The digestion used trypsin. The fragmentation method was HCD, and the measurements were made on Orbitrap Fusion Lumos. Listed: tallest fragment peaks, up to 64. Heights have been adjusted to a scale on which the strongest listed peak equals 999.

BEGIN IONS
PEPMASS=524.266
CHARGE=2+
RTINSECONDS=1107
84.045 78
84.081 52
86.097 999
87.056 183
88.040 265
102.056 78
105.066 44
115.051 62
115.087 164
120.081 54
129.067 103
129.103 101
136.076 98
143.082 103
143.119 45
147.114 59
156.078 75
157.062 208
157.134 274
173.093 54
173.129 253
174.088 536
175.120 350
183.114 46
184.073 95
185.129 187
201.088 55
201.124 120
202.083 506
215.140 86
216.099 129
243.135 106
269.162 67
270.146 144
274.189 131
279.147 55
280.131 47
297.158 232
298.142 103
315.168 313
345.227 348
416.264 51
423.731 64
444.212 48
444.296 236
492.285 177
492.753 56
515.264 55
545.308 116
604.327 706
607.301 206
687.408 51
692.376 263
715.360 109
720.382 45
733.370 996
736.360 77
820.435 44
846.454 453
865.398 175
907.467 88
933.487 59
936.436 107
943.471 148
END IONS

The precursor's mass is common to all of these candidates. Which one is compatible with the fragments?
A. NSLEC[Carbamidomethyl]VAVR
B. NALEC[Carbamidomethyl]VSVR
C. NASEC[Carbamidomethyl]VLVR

A, i.e. NSLEC[Carbamidomethyl]VAVR.

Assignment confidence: confident
Peaks accounted for: {"imm(E-H2O)": 84.045, "imm(L/I)": 86.097, "a1": 87.056, "imm(E)": 102.056, "internal-SL-CO": 173.129, "a2": 174.088, "y1": 175.120, "internal-SL-H2O": 183.114, "b2-H2O": 184.073, "internal-SL": 201.124, "b2": 202.083, "internal-LE-CO": 215.140, "internal-LE": 243.135, "y2": 274.189, "b3-H2O": 297.158, "b3-NH3": 298.142, "b3": 315.168, "y3": 345.227, "y7²⁺": 423.731, "b4": 444.212, "y4": 444.296, "parent-H2O²⁺": 515.264, "y5": 604.327, "y6-H2O": 715.360, "y6": 733.370, "y7": 846.454, "y8": 933.487}